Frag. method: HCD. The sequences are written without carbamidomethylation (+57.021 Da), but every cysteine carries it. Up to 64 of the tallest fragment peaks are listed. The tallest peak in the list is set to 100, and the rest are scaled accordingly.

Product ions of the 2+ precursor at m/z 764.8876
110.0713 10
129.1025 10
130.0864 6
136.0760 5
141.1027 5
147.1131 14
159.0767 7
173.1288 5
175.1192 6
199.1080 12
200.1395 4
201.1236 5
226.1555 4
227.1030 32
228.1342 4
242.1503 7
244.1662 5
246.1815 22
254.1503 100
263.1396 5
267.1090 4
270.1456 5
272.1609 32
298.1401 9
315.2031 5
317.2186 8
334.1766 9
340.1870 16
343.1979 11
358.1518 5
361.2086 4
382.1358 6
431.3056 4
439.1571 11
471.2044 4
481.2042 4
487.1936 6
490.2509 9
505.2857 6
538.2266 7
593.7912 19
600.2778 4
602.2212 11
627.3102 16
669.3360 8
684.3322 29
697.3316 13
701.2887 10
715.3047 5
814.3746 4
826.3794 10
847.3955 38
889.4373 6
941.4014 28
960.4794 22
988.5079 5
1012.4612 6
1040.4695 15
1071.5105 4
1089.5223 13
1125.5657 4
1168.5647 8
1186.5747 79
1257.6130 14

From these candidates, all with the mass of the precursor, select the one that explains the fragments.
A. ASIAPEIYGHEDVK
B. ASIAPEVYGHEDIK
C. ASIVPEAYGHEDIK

A fits best.

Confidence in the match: very strong
Annotation: 110.0713: Imm-H; 129.1025: y1-18; 130.0864: y1-17; 136.0760: Imm-Y; 147.1131: y1; 159.0767: b2; 173.1288: int(SI-28); 199.1080: int(PE-28); 201.1236: int(SI); 227.1030: int(PE); 244.1662: a3; 246.1815: y2; 254.1503: b3-18; 267.1090: int(HE); 272.1609: b3; 298.1401: int(APE); 315.2031: a4; 334.1766: int(IYG); 340.1870: int(PEI); 343.1979: b4; 358.1518: int(YGH); 361.2086: y3; 382.1358: int(HED); 439.1571: int(GHED); 481.2042: int(HEDV); 487.1936: int(YGHE); 490.2509: y4; 593.7912: y10(2+); 627.3102: y5; 684.3322: y6; 697.3316: int(PEIYGH); 847.3955: y7; 960.4794: y8; 1071.5105: y9-18; 1089.5223: y9; 1168.5647: b11; 1186.5747: y10; 1257.6130: y11